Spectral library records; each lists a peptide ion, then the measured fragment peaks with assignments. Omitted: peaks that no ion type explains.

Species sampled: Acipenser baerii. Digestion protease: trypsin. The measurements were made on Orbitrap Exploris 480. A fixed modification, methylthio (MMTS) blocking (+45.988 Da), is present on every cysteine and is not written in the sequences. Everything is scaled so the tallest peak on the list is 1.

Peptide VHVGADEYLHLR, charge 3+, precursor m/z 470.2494
110.07 [0.78] = imm. H
136.08 [0.60] = imm. Y
157.10 [0.16] = internal VG
159.08 [0.02] = internal AD-CO
175.12 [0.28] = y_1
187.07 [0.02] = internal AD
209.14 [0.42] = a_2
223.16 [0.04] = internal LH-CO
228.13 [0.02] = internal VGA
237.13 [0.85] = b_2
244.09 [0.12] = internal GAD
251.15 [0.14] = internal LH
265.12 [0.03] = internal EY-CO
269.68 [0.06] = y_4 2+
271.18 [0.03] = y_2-NH3
288.20 [0.28] = y_2
293.11 [0.03] = internal EY
336.20 [0.17] = b_3
343.16 [0.06] = internal VGAD
351.21 [0.03] = y_5 2+
365.19 [0.03] = internal HVGA
373.14 [0.04] = internal GADE
393.22 [0.02] = b_4
425.26 [1.00] = y_3
464.26 [0.04] = b_5
538.34 [0.69] = y_4
579.29 [0.10] = b_6
701.41 [0.47] = y_5
708.33 [0.13] = b_7
812.44 [0.19] = y_6-H2O
830.45 [0.23] = y_6
945.48 [0.27] = y_7
1073.54 [0.17] = y_9
1309.67 [0.13] = y_11
Conf.: 0.99